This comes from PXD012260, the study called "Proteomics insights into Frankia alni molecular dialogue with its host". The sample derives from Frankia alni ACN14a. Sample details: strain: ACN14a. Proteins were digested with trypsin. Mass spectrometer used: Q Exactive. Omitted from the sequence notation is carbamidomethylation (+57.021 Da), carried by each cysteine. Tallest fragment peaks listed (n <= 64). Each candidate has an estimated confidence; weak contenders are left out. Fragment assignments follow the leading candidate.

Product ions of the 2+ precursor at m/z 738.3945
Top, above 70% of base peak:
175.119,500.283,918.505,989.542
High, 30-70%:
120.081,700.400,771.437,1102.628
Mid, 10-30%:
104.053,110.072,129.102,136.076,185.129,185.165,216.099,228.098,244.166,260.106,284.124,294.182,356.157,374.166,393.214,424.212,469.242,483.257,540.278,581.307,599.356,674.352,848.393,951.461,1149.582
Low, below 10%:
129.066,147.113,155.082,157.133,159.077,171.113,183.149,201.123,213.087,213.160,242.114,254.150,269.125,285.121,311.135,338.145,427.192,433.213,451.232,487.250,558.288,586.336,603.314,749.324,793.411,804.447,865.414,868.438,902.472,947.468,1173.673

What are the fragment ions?
120.081	immonium F
129.066	b2
157.133	AL-CO internal
159.077	AS internal
175.119	y1
185.129	AL internal
201.123	TV internal
216.099	b3
285.121	b4-H2O
356.157	b5-H2O
374.166	b5
469.242	b6-H2O
483.257	y4-NH3
487.250	b6
500.283	y4
540.278	b7-H2O
558.288	b7
599.356	y5
700.400	y6
771.437	y7
918.505	y8
989.542	y9
1102.628	y10
1173.673	y11

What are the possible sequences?
* GASSALAFATVPIDR (high, 99%)

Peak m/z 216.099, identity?
Ion: b3. m/z: 216.099. Corresponds to the first 3 residues (GAS), charge 1+.

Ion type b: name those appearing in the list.
b2, b3, b5, b6 and b7.

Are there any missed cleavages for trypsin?
Zero.